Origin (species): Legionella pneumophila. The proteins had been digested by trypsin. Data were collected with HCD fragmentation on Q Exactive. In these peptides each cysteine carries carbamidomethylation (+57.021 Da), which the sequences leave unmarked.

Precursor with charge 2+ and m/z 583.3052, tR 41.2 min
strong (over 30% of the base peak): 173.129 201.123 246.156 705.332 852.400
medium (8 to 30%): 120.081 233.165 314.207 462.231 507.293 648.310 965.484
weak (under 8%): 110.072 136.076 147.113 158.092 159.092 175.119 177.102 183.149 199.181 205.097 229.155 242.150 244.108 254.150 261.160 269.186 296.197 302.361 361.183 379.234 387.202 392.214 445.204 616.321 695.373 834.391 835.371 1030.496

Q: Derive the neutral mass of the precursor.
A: 1164.596 Da, calculated as (m/z − 1.00728) × 2.

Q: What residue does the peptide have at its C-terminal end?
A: That is arginine (R).

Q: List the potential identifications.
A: SLIFGWTDAR (99%)

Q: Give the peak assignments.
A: 175.12 y(1) | 246.16 y(2) | 361.18 y(3) | 462.23 y(4) | 648.31 y(5) | 705.33 y(6) | 852.40 y(7) | 965.48 y(8) | 201.12 b(2) | 314.21 b(3) | 158.09 y(1)-NH3 | 445.20 y(4)-NH3 | 834.39 y(7)-H2O | 835.37 y(7)-NH3 | 296.20 b(3)-H2O | 173.13 a(2) | 177.10 FG-CO internal | 205.10 FG internal | 233.17 IF-CO internal | 244.11 GW internal | 261.16 IF internal | 120.08 immonium F | 159.09 immonium W

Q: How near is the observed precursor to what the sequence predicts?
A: m/z calculated: 583.3037. Resulting error: +2.6 ppm.

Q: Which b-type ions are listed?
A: b2 and b3.

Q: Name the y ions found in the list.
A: y1, y2, y3, y4, y5, y6, y7 and y8.

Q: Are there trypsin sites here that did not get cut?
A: No missed cleavages.